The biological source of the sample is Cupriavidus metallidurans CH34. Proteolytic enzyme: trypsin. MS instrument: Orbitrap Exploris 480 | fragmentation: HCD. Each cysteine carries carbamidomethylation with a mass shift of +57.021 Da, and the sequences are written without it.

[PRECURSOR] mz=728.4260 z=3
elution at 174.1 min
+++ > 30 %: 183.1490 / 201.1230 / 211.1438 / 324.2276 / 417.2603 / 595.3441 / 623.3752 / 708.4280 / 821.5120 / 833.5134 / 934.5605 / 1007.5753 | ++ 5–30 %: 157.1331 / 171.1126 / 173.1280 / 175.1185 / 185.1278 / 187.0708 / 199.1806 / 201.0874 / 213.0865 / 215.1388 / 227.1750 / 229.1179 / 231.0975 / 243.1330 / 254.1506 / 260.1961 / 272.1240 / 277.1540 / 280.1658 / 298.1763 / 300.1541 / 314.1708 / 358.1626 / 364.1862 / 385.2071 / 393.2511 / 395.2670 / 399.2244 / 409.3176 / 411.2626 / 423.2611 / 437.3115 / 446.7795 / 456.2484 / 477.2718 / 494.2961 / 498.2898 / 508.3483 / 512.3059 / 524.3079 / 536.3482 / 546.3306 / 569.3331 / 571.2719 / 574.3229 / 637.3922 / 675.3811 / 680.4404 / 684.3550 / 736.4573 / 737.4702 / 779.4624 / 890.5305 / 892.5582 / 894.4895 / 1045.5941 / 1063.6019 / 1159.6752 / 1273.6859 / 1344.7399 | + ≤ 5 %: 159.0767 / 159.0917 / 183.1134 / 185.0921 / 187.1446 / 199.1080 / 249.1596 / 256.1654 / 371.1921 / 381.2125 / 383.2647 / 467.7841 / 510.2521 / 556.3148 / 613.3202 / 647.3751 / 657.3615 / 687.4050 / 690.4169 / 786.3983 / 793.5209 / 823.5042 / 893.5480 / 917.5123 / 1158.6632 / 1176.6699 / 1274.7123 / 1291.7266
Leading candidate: IPIIAEALADLETPLSLYLK, 0.99
PTMs: none
Monoisotopic mass: 2182.2501 Da
Precursor mass error: +2.8 ppm
Share of listed intensity explained: 83%
Bonds covered: 16 of 19
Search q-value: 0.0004
Order not fixed by the main ion series: I1-P2, A9-D10, L19-K20
Explained peaks: y7 833.5134, b7 708.4280, b10 1007.5753, b2 211.1438, a2 183.1490, y8 934.5605, b3 324.2276, int. PIIAEA 595.3441, y5 623.3752, int. LS 201.1230, b8 821.5120, y7 2+ 417.2603, y9 1063.6019, y3 423.2611, b6 637.3922, int. PIIAE 524.3079, y6 736.4573, int. IAEA 385.2071, int. PIIA 395.2670, int. IA 185.1278, int. LE 243.1330, y2 260.1961, int. PLS 298.1763, int. PLSL 411.2626, y9-H2O 1045.5941, int. PLSLY 574.3229, int. LAD 300.1541, b5 508.3483, b4 437.3115, int. DL 229.1179, int. PLS-H2O 280.1658, int. AD 187.0708, y4 536.3482, int. AEA 272.1240, int. IA-CO 157.1331, int. ET-H2O 213.0865, int. SLY 364.1862, int. AE 201.0874, y12-H2O 1344.7399, int. IAE 314.1708, int. TP-CO 171.1126, a4 409.3176, int. LS-CO 173.1280, int. LE-CO 215.1388, int. LSLY 477.2718, int. II-CO 199.1806, int. LY 277.1540, int. DLE 358.1626, int. ET 231.0975, int. TPLS 399.2244, int. II 227.1750, int. TP 199.1080, y8 2+ 467.7841, int. PLSLYL 687.4050, b7-H2O 690.4169, int. ALAD 371.1921, a8 793.5209, int. AD-CO 159.0767, int. LY-CO 249.1596, int. ALA 256.1654, int. LS-H2O 183.1134